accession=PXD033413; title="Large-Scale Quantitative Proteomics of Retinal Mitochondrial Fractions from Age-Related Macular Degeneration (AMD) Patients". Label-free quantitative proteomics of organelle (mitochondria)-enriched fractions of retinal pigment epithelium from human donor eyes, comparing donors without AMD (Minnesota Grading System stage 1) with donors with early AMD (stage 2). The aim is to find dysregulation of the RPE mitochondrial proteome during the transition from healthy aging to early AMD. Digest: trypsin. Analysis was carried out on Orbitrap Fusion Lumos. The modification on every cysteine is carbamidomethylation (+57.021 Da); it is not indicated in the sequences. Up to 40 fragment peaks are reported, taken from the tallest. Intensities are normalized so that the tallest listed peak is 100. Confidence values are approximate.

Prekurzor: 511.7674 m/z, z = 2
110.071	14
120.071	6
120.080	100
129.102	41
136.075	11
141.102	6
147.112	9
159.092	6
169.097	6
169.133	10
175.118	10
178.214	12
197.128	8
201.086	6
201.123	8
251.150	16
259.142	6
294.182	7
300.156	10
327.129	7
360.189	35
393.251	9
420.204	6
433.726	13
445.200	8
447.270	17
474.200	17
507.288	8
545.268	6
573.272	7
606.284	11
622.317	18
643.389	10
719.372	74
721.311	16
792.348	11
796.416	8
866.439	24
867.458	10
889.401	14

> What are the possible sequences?
GVFPDNFVK (prob. 99%)

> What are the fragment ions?
120.080 imm F | 129.102 a2 | 147.112 y1 | 327.129 int PDN | 360.189 y6++ | 393.251 y3 | 433.726 y7++ | 474.200 int FPDN | 507.288 y4 | 622.317 y5 | 719.372 y6 | 866.439 y7
Probable co-eluting peptide: LHPVPVPADWMNR/3 at m/z 511.26, with 175.118 y1 | 251.150 b2 | 420.204 y3 | 447.270 b4 | 606.284 y4 | 643.389 b6 | 721.311 y5 | 792.348 y6 | 889.401 y7